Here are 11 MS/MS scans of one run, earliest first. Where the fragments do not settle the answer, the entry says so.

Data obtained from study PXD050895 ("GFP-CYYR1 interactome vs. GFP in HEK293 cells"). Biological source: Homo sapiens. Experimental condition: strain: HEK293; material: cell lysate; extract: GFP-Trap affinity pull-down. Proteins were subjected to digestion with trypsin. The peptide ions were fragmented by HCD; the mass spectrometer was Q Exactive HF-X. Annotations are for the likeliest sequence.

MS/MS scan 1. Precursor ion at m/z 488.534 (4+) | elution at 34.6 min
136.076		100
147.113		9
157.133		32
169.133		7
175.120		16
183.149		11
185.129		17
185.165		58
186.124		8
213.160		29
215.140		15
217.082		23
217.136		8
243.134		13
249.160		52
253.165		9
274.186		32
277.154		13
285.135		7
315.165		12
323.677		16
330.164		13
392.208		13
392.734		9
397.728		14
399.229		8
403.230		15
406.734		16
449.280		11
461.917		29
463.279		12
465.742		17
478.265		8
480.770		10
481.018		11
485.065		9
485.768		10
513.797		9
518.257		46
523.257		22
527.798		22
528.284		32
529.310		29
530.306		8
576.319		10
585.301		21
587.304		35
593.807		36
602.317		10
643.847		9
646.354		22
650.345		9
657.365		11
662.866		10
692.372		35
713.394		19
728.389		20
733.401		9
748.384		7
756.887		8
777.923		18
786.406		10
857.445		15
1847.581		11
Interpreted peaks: y1 (147.113), y13^2 (662.866), y14^2 (728.389), y15^2 (777.923), b2 (185.129), b13^2 (646.354), a2 (157.133)
Best hit: ALVIVMGKEGVHGGTLNKK (0.90)
Chemical formula: C86H151N25O24S
Calculated monoisotopic mass: 1950.1085 Da

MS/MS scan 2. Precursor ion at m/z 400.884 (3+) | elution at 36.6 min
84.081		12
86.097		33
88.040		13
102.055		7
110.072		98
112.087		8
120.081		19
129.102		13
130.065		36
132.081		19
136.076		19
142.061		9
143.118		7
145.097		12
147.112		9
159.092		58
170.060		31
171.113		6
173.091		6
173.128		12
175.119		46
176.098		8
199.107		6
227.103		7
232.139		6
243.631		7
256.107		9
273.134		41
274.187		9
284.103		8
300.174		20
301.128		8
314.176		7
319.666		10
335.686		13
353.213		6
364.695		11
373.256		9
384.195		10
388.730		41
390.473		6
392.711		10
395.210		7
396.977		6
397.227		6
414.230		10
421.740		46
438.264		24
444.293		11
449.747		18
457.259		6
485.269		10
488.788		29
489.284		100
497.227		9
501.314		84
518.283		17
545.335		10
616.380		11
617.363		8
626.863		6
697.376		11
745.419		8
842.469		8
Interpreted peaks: y1 (147.112), y4 (545.335), y5 (616.380), y6 (745.419), y7 (842.469), y7^2 (421.740), y8^2 (457.259), y1-H2O (129.102), y5-NH3^2 (300.174), y6-NH3^2 (364.695), precursor-NH3^3 (395.210), immonium K-NH3 (84.081), immonium L/I (86.097), immonium E (102.055), immonium R-NH3 (112.087), immonium W (159.092)
Best hit: WTAPEALREK (0.99)
Chemical formula: C54H85N15O16
Calculated monoisotopic mass: 1199.6299 Da

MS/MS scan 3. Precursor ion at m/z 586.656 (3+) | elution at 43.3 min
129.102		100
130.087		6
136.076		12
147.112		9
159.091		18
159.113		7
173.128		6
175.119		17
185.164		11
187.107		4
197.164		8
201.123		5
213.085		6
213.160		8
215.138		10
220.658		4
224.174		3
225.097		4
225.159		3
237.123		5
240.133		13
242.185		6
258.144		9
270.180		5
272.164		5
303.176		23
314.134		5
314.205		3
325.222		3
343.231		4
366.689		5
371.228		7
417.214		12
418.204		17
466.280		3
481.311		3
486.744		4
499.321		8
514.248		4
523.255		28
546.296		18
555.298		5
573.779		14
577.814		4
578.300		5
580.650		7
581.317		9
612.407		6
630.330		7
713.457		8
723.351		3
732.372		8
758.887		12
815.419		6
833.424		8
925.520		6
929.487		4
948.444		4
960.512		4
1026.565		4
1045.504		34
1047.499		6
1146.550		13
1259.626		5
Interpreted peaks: y1 (175.119), y3 (303.176), y4 (418.204), y5 (546.296), y6 (732.372), y6^2 (366.689), y7 (833.424), y7^2 (417.214), y8 (948.444), y9 (1045.504), y9^2 (523.255), y10 (1146.550), y10^2 (573.779), y11 (1259.626), y11^2 (630.330), y14^2 (758.887), y15^2 (815.419), b2 (242.185), b5 (499.321), b6 (612.407), b7 (713.457), b9 (925.520), b10 (1026.565), y9-H2O^2 (514.248), b2-H2O (224.174), b2-NH3 (225.159), b5-H2O (481.311), precursor-H2O^3 (580.650), TV-CO internal (173.128), VI-CO internal (185.164), TV internal (201.123), PD internal (213.085), VI internal (213.160), IT internal (215.138), GTV-H2O internal (240.133), GTV internal (258.144), TPD internal (314.134), TVI internal (314.205), LGTV internal (371.228), immonium W (159.091)
Best hit: KLGTVITPDTWKDGAR (0.98)
Chemical formula: C78H128N22O24
Calculated monoisotopic mass: 1756.9472 Da

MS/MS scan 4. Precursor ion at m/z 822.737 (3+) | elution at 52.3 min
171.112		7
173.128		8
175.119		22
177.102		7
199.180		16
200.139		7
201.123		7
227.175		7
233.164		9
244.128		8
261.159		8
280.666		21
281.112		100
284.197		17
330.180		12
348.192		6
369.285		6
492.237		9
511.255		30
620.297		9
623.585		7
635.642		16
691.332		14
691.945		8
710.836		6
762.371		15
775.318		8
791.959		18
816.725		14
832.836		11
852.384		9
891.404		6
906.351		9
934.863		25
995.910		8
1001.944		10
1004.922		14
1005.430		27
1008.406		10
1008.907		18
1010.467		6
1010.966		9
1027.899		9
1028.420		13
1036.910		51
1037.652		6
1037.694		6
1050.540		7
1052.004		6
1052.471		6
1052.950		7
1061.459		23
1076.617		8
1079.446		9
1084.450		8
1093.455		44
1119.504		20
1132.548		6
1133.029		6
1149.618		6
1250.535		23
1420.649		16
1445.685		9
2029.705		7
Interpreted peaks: y1 (175.119), y4^2 (280.666), y9^2 (511.255), y13^2 (710.836), y19^2 (1010.467), b3 (348.192), b14 (1445.685), y10-NH3 (1119.504), y19-NH3^2 (1001.944), b3-H2O (330.180), b17-NH3^2 (852.384), precursor-H2O^3 (816.725), y19^2 isotope (1010.966)
Best hit: FSLVDLAGNERGADTSSADRQTR (0.90)
Chemical formula: C100H164N34O39
Calculated monoisotopic mass: 2465.1895 Da

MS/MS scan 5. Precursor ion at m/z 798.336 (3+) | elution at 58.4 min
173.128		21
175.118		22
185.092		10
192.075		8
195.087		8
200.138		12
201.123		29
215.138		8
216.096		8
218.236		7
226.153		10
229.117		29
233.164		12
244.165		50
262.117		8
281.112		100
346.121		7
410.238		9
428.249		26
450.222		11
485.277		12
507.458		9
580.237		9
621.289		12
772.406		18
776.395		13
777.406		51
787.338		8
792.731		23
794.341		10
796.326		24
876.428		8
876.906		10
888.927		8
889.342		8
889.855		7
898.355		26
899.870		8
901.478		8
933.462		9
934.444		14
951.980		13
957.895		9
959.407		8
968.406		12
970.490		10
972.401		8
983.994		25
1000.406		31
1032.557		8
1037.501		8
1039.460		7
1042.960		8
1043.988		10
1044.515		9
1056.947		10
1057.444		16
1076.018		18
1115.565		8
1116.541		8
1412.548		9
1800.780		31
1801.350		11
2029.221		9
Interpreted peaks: y2 (281.112), b2 (229.117), b4 (428.249), b14^2 (796.326), b16^2 (898.355), b18^2 (1000.406), b19^2 (1056.947), b4-H2O (410.238), b16-H2O^2 (889.342), b16-NH3^2 (889.855), a2 (201.123), GFG internal (262.117), EES internal (346.121), b19^2 isotope (1057.444)
Best hit: VEAKKEESEESDDDM(ox)GFGLFD (0.90)
Chemical formula: C100H149N23O43S
Calculated monoisotopic mass: 2391.9900 Da

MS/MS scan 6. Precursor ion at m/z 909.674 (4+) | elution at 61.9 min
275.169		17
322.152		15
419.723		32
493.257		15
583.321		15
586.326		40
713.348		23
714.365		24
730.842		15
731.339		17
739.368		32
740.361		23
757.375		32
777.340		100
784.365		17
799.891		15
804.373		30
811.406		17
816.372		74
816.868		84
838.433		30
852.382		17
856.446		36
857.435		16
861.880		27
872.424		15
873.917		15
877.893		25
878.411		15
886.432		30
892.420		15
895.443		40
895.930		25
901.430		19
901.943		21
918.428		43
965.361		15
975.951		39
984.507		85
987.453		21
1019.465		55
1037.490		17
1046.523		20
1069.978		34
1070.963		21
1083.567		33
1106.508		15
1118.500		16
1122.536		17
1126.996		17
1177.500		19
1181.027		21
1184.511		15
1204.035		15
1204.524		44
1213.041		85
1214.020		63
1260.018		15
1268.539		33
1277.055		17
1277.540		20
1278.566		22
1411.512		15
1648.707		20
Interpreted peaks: y2 (275.169), y6 (777.340), y13^2 (730.842), y14^2 (804.373), y15^2 (861.880), y16^2 (918.428), y17^2 (975.951), y18^2 (1019.465), y19^2 (1069.978), y20^2 (1126.996), y21^2 (1184.511), y22^2 (1213.041), y23^2 (1277.055), b8 (583.321), b10 (757.375), b11 (856.446), b12 (984.507), b13 (1083.567), y16-CH4SO^2 (886.432), y18-CH4SO^2 (987.453), y20-NH3^2 (1118.500), y22-CH4SO^2 (1181.027), y22-H2O^2 (1204.035), y22-NH3^2 (1204.524), y23-NH3^2 (1268.539), b10-H2O (739.368), b11-H2O (838.433), y13^2 isotope (731.339)
Best hit: IGVGGGAASSVQVQGDNTSDLDFGAVQRGDPEM(ox)EQK (0.90)
Chemical formula: C149H239N45O59S
Calculated monoisotopic mass: 3634.6805 Da

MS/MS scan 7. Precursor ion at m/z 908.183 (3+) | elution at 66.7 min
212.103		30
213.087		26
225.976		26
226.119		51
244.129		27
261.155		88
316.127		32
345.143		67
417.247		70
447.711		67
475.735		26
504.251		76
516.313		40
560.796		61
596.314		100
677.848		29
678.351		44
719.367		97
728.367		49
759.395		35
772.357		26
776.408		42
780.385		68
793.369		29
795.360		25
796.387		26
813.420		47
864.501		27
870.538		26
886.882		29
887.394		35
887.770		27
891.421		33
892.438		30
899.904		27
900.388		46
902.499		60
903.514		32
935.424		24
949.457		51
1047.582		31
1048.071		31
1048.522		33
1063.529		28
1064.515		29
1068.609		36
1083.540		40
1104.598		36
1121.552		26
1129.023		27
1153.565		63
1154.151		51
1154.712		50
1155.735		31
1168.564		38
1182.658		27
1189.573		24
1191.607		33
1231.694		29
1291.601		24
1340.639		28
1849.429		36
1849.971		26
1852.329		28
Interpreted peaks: y2 (261.155), y4 (417.247), y5 (516.313), y8 (870.538), y11 (1154.712), b8^2 (447.711), b9^2 (504.251), b10^2 (560.796), b11 (1191.607), b11^2 (596.314), b12^2 (677.848), b13^2 (728.367), b15^2 (813.420), b19^2 (1047.582), b23^2 (1231.694), y2-NH3 (244.129), b13-H2O^2 (719.367), precursor-NH3^3 (902.499), b12^2 isotope (678.351)
Best hit: NGQTREHALLAYTLGVKQLIVGVNK (0.99)
Chemical formula: C121H204N36O35
Calculated monoisotopic mass: 2721.5290 Da

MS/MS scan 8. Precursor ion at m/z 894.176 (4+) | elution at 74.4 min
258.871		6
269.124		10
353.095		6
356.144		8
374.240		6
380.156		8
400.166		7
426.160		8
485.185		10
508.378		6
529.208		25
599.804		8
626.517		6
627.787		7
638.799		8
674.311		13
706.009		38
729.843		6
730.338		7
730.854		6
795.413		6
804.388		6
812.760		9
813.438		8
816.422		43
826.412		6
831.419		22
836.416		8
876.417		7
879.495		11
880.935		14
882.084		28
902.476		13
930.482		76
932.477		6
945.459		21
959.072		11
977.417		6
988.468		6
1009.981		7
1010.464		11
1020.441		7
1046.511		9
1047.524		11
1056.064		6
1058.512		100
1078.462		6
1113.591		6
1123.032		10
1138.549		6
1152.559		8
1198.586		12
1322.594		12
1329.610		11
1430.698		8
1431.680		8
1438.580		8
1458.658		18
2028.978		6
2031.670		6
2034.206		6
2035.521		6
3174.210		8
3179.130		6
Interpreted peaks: y4 (374.240), y16^2 (816.422), y17^2 (880.935), y18^2 (945.459), y19^2 (1009.981), y20^2 (1058.512), y20^3 (706.009), y21^2 (1123.032), y26^2 (1322.594), y26^3 (882.084), b6 (831.419), b7 (930.482), b11 (1198.586), b11^2 (599.804), b13 (1458.658), b13^2 (729.843), PGGG internal (269.124), EPE internal (356.144), PGGGM internal (400.166), EPEE internal (485.185), PGGGME internal (529.208)
Best hit: YPDRWIVPGGGMEPEEEPGGAAVREVYEEAGVK (0.90)
Chemical formula: C158H237N41O52S
Calculated monoisotopic mass: 3572.6882 Da

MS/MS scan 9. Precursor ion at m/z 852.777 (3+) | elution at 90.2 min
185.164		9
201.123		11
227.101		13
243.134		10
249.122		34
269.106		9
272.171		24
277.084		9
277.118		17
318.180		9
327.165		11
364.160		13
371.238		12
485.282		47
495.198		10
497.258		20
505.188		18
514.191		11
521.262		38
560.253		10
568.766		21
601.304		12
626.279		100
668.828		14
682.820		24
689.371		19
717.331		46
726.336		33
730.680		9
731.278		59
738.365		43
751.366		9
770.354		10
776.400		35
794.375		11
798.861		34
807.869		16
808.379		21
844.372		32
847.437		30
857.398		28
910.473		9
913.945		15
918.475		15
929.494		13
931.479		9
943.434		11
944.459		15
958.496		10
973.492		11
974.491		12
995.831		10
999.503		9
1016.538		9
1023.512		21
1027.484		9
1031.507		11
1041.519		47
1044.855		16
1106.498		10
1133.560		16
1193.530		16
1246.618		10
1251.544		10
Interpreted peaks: y9 (944.459), y10 (1041.519), y10^2 (521.262), b3 (327.165), b10 (1133.560), b11 (1246.618), y10-H2O (1023.512), b18-H2O^2 (910.473)
Best hit: (ac)-ANVADTKLYDILGVPPGASENELK (0.60)

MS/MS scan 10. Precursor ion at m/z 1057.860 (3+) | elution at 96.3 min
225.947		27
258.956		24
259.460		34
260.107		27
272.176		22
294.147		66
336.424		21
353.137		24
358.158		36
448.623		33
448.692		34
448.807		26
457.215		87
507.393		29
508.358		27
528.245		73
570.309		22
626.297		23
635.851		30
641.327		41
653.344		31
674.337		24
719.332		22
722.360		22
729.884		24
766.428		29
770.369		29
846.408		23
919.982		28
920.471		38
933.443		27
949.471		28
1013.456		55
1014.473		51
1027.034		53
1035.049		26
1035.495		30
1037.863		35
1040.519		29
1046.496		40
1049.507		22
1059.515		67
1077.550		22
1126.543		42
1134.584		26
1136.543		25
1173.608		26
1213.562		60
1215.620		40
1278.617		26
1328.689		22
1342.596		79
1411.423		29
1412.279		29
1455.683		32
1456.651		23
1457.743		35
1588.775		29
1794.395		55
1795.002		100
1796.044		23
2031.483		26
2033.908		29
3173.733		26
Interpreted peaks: y2 (294.147), y3 (457.215), y4 (528.245), y5 (641.327), y6 (770.369), y8 (1013.456), y9 (1126.543), y10 (1213.562), y11 (1342.596), y12 (1455.683), b5 (570.309), b11 (1215.620), b13 (1457.743), y11-CH4SO (1278.617), y12-H2O^2 (719.332), b6-H2O (653.344), b7-H2O (766.428), LDE internal (358.158)
Best hit: VLDELTLSKTDLEMQIESLNEELAYM(ox)K (0.90)
Chemical formula: C137H227N31O50S2
Calculated monoisotopic mass: 3170.5614 Da

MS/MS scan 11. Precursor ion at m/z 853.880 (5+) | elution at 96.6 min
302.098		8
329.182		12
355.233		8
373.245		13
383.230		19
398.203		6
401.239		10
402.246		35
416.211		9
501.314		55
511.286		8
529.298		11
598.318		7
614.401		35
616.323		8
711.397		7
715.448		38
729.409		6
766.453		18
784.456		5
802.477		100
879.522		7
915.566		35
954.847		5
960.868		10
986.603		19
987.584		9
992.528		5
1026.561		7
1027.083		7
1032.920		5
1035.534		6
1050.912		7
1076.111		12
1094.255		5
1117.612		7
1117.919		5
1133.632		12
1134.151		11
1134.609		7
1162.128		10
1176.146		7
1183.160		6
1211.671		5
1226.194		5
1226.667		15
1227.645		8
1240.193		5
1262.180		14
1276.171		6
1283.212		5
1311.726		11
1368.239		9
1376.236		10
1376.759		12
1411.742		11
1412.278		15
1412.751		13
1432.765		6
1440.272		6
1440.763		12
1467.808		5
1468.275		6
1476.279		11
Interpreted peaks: y3 (402.246), y4 (501.314), y5 (614.401), y6 (715.448), y7 (802.477), y8 (915.566), y9 (986.603), y22^2 (1183.160), b4 (401.239), b5 (529.298), b6 (616.323), b7 (729.409), b30^3 (1050.912), b32^3 (1117.612), y7-H2O (784.456), b4-H2O (383.230), b5-H2O (511.286), b6-H2O (598.318), b7-H2O (711.397), a4 (373.245), DGE internal (302.098), SIQ internal (329.182), SSIQ internal (416.211)
Best hit: ISSIQSIVPALEIANAHRKPLVIIAEDVDGEALSTLVLNR (0.90)
Chemical formula: C189H322N52O59
Calculated monoisotopic mass: 4264.3795 Da